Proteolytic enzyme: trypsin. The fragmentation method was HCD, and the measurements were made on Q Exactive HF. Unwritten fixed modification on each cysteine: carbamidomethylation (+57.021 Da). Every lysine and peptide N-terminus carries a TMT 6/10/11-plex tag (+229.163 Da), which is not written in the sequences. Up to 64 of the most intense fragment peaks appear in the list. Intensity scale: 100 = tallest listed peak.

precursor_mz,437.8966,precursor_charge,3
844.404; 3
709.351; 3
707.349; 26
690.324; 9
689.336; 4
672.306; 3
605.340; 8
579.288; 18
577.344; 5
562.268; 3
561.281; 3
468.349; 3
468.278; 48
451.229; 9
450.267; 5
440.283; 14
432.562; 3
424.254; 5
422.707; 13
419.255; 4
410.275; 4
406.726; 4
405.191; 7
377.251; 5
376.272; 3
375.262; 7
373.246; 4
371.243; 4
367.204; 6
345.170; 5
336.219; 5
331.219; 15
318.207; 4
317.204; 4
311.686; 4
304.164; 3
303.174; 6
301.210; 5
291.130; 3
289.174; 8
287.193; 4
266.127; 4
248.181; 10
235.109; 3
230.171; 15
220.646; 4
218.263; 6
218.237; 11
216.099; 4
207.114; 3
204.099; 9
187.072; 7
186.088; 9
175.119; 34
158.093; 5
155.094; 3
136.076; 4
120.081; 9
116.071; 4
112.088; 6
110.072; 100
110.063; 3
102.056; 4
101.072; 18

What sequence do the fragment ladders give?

Converting the precursor at m/z 437.8966 (3+) to neutral mass gives 1310.668 Da.

y ladder, read from the C-terminal end, beginning with water plus a proton (19.018):
y1 175.119: +156.101 = R
y2 304.164: +129.045 = E
y3 451.229: +147.065 = F
y4 579.288: +128.059 = Q
y5 707.349: +128.061 = Q
y6 844.404: +137.055 = H
Subtract the last y ion from the whole peptide (MH+): 467.27 = a gap that may be H + T, after taking off the terminal +229.16 (this step gives no order)

In the b series, reading runs from the N-terminus and begins at a proton (1.007):
b1 331.219: +330.212 = T with the terminal +229.16
b2 468.278: +137.059 = H
b3 605.340: +137.062 = H

The match is the peptide THHQQFER. Its calculated mass is 1310.668 Da.

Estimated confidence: high
Identified fragments:
175.12 y1
304.16 y2
451.23 y3
579.29 y4
707.35 y5
844.40 y6
422.71 y6(2+)
331.22 b1
468.28 b2
605.34 b3
303.17 b3(2+)
367.20 b4(2+)
158.09 y1-17
561.28 y4-18
562.27 y4-17
689.34 y5-18
690.32 y5-17
345.17 y5-18(2+)
450.27 b2-18
440.28 a2
577.34 a3
266.13 int. HQ
101.07 Q immonium
102.06 E immonium
110.07 H immonium
112.09 R-17 immonium
120.08 F immonium
230.17 whole tag